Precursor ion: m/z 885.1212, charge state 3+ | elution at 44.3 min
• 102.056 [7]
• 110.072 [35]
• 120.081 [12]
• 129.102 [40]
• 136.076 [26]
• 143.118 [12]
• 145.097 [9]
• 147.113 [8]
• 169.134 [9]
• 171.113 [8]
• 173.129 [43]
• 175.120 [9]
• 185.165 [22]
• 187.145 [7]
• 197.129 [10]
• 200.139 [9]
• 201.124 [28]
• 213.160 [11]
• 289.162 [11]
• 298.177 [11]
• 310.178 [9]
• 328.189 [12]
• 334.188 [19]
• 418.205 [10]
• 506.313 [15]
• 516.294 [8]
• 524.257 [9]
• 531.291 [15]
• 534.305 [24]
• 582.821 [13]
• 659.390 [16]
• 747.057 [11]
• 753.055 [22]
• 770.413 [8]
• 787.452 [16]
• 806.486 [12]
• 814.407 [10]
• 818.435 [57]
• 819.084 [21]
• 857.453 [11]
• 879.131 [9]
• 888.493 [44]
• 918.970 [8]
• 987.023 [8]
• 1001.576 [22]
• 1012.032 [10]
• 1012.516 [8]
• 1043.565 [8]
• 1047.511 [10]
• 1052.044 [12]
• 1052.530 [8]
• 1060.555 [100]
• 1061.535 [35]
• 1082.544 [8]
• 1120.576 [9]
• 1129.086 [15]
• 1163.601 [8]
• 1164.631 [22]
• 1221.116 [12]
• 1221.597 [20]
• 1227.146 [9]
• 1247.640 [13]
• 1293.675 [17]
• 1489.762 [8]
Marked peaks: no ion series assigned
What it could be: no peptide assigned
Observed mass: 2652.342 Da

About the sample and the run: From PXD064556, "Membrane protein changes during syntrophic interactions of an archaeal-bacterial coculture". Organisms in this study: Nitratidesulfovibrio vulgaris str. Hildenborough and Methanococcus maripaludis S2. Experimental condition: treatment: monoculture; material: whole cells; medium: CCMA medium, anaerobic, 37 °C; time: stationary phase. Digestion of the proteins employed trypsin. The instrument in this experiment was Orbitrap Exploris 480; ions were fragmented by HCD.